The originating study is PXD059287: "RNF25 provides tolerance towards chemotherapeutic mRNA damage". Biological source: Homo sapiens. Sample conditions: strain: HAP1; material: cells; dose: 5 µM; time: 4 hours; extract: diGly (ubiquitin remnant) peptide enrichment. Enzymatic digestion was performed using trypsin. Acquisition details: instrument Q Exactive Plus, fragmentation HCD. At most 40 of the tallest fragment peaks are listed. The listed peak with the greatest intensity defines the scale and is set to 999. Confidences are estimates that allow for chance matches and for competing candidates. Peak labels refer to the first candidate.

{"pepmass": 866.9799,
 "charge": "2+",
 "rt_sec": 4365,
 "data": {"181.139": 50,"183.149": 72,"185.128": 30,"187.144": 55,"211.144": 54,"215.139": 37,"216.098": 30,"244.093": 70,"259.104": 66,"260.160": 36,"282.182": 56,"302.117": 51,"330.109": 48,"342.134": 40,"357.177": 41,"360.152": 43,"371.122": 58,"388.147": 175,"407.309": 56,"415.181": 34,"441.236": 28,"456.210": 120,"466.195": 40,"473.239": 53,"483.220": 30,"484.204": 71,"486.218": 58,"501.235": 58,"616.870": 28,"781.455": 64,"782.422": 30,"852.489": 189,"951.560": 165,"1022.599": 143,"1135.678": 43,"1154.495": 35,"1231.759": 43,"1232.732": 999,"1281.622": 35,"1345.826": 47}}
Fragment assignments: 181.139 [y1]; 407.309 [y3]; 781.455 [y7]; 852.489 [y8]; 951.560 [y9]; 1022.599 [y10]; 1135.678 [y11]; 1232.732 [y12]; 616.870 [y12^2]; 1345.826 [y13]; 259.104 [b3]; 388.147 [b4]; 501.235 [b5]; 371.122 [b4-NH3]; 483.220 [b5-H2O]; 484.204 [b5-NH3]; 360.152 [a4]; 473.239 [a5]; 183.149 [int(LP-CO)]; 185.128 [int(LA)]; 211.144 [int(LP)]; 216.098 [int(NE-CO)]; 244.093 [int(NE)]; 282.182 [int(PLA)]; 357.177 [int(NEL)]
Putative IDs:
1. SGNELPLAVASTADLIR[Label:13C(6)]	99%
Error: -0.6 ppm; Backbone bonds with an ion: 10 of 16; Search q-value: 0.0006; Protein: Ribosomal biogenesis protein LAS1L (LAS1L, Q9Y4W2); Residues: 80-96; Neutral mass: 1731.945 Da